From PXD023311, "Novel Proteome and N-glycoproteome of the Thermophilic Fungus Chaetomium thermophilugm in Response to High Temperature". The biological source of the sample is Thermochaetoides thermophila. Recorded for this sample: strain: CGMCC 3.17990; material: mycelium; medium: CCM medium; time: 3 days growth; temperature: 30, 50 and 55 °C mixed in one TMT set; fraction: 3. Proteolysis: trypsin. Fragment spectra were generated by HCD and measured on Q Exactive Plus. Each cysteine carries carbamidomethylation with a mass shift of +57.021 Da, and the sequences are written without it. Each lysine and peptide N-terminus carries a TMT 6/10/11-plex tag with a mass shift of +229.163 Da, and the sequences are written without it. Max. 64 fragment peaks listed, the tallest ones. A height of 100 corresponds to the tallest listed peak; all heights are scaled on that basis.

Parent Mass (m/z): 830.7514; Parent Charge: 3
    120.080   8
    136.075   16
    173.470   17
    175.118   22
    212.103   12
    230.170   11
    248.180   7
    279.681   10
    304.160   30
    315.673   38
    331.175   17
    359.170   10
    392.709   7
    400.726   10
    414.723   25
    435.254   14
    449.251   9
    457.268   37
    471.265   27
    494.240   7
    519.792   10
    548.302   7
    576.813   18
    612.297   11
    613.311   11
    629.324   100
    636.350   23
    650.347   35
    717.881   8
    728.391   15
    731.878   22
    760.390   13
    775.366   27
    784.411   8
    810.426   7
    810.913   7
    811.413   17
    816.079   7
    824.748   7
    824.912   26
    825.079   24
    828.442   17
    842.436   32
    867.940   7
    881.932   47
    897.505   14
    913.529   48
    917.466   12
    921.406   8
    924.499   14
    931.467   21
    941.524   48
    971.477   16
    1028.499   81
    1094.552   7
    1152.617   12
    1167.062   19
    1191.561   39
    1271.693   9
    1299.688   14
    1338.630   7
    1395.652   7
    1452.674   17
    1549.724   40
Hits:
* ERDPTIPGGFYGENVPVEER (99%)
Modifications: only the fixed ones; Molecular formula: C107[13C]4H169N28[15N]O36; Theoretical neutral mass: 2489.2390 Da; Error: -2.6 ppm; Protein: Uncharacterized protein (CTHT_0040450, G0S9Z6); Location: 388-407; Protein's organism: Chaetomium thermophilum; Measured neutral mass: 2489.232 Da
Annotated peaks: [(120.080, "Imm-F"), (136.075, "Imm-Y"), (175.118, "y1+"), (212.103, "internal-PGG"), (230.170, "whole tag"), (304.160, "y2+"), (315.673, "b3++"), (359.170, "internal-PGGF"), (414.723, "b5++"), (471.265, "b6++"), (519.792, "b7++"), (548.302, "b8++"), (576.813, "b9++"), (612.297, "y5-NH3+"), (613.311, "b3-NH3+"), (629.324, "y5+"), (650.347, "b10++"), (728.391, "y6+"), (731.878, "b11++"), (760.390, "b12++"), (775.366, "y14++"), (810.426, "b5-H2O+"), (811.413, "b5-NH3+"), (824.748, "p-H2O+++"), (824.912, "b13++"), (825.079, "p-NH3+++"), (828.442, "b5+"), (842.436, "y7+"), (881.932, "b14++"), (913.529, "a6+"), (924.499, "b6-NH3+"), (931.467, "b15++"), (941.524, "b6+"), (971.477, "y8+"), (1028.499, "y9+"), (1152.617, "b9+"), (1191.561, "y10+"), (1271.693, "a10+"), (1299.688, "b10+"), (1338.630, "y11+"), (1395.652, "y12+"), (1452.674, "y13+"), (1549.724, "y14+")]